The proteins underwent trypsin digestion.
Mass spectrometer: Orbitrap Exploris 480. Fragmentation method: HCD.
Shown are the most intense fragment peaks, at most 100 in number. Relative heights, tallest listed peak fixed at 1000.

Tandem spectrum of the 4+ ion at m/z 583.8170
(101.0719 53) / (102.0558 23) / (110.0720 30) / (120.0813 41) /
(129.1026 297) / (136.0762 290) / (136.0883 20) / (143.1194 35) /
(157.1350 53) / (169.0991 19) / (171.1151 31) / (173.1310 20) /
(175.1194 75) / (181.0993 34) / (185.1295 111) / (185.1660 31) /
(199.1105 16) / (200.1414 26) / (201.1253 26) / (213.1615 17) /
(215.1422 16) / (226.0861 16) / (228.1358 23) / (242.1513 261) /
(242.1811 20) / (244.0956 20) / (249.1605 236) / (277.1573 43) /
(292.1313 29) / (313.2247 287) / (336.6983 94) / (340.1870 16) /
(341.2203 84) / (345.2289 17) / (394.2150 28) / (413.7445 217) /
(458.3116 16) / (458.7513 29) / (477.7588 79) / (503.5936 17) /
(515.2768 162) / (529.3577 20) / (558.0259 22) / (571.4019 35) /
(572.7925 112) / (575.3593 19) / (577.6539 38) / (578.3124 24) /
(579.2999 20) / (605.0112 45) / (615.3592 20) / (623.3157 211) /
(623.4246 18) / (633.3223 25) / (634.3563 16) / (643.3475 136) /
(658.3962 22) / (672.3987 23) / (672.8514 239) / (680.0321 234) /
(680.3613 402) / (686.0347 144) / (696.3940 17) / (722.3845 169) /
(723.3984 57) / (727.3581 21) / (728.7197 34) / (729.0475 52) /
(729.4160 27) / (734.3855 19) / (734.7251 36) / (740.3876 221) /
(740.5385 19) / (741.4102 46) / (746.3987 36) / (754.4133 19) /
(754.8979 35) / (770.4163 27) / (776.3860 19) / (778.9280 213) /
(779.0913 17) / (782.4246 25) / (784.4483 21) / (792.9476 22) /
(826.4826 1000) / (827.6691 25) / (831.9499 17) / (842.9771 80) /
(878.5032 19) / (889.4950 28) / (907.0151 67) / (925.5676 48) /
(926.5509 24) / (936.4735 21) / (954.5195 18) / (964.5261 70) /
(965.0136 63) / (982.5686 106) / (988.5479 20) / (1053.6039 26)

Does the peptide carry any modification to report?
The answer is no.

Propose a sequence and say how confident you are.
LYQDGAKLVVTDIEDNNLRR (high)

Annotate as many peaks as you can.
101.0719 imm. Q | 102.0558 imm. E | 136.0762 imm. Y | 175.1194 y1 | 244.0956 int DGA | 249.1605 a2 | 277.1573 b2 | 313.2247 int AKL | 336.6983 y5(2+) | 394.2150 y6(2+) | 515.2768 y8(2+) | 572.7925 y9(2+) | 579.2999 p-H2O(4+) | 605.0112 y16(3+) | 623.3157 y10(2+) | 643.3475 y17(3+) | 672.3987 y5 | 672.8514 y11(2+) | 686.0347 y18(3+) | 722.3845 y12(2+) | 740.3876 y19(3+) | 770.4163 y13-NH3(2+) | 776.3860 b7 | 778.9280 y13(2+) | 842.9771 y14(2+) | 878.5032 y15(2+) | 889.4950 b8 | 907.0151 y16(2+) | 936.4735 b17-NH3(2+) | 964.5261 y17(2+) | 988.5479 b9
Likely co-fragmented peptide: LAGVPAELLQR (2+), giving 185.1295 b2 | 242.1513 b3 | 341.2203 b4 | 658.3962 y5 | 826.4826 y7 | 982.5686 y9